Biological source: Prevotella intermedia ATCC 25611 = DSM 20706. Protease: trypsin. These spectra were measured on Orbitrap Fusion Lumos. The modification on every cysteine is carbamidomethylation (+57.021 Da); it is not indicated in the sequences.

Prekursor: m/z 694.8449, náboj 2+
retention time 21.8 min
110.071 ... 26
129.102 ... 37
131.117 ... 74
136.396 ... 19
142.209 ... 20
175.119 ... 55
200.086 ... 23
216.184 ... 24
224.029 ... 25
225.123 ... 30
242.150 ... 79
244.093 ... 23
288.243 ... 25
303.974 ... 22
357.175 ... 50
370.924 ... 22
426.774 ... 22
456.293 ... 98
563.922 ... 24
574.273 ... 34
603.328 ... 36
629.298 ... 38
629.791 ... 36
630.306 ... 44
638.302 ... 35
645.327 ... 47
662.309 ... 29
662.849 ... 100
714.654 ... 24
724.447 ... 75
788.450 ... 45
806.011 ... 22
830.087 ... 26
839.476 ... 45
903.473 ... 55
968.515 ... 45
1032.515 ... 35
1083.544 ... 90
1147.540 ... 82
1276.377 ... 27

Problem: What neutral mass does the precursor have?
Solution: The calculation (m/z − 1.00728) × 2 returns 1387.675 Da.

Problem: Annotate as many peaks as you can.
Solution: y1 175.12 | b2-NH3 225.12 | b2 242.15 | internal QD 244.09 | b3 357.18 | y4 456.29 | y10^2+ 574.27 | y5 603.33 | y11-H2O^2+ 629.30 | y11-NH3^2+ 629.79 | y11^2+ 638.30 | prec-CH4SO^2+ 662.85 | y7-CH4SO 724.45 | y7 788.45 | y8-CH4SO 839.48 | y8 903.47 | y9-CH4SO 968.52 | y9 1032.52 | y10-CH4SO 1083.54 | y10 1147.54

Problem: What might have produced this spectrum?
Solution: LQDEN(deam)GKM(ox)PALR [0.99]

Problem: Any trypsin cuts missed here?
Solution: After K7; 1 in total.